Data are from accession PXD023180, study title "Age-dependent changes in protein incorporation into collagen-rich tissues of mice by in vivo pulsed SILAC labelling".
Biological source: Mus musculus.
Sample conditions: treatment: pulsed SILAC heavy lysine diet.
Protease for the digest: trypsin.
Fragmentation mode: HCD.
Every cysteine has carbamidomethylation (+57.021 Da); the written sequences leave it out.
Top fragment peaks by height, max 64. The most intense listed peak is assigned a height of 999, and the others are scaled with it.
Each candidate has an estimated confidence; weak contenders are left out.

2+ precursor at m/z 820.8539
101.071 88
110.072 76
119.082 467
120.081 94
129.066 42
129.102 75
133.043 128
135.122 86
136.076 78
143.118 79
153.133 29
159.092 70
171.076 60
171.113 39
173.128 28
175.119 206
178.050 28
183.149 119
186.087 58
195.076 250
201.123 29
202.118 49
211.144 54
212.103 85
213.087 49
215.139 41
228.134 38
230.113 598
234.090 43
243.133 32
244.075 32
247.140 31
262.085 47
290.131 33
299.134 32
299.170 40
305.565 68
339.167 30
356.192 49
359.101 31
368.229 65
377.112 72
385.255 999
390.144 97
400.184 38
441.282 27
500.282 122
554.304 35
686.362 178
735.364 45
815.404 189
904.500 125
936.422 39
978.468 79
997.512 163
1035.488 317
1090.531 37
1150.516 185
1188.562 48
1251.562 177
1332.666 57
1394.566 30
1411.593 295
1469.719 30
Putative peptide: TQCTDGYEWDPIR
Match probability: 0.99
Runners-up: -
Calculated monoisotopic mass: 1639.6937 Da; Matched intensity: 64%; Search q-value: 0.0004; Protein: EGF-containing fibulin-like extracellular matrix protein 1 (Efemp1, Q8BPB5); Location: 27-39; Species: Mus musculus; Cleavage: one end was not made by the enzyme
Peak labels: Imm-Q at 101.071, Imm-C(cam) at 133.043, Imm-Y at 136.076, Imm-W at 159.092, y1 at 175.119, int(PI-CO) at 183.149, a2 at 202.118, int(PI) at 211.144, b2-H2O at 212.103, b2-NH3 at 213.087, b2 at 230.113, int(CT-CO) at 234.090, int(CT-H2O) at 244.075, int(CT) at 262.085, int(CTD-H2O) at 359.101, y3-NH3 at 368.229, int(CTD) at 377.112, y3 at 385.255, b3 at 390.144, y4 at 500.282, y5 at 686.362, y6 at 815.404, y7 at 978.468, y8 at 1035.488, y9 at 1150.516, y10 at 1251.562, y11-NH3 at 1394.566, y11 at 1411.593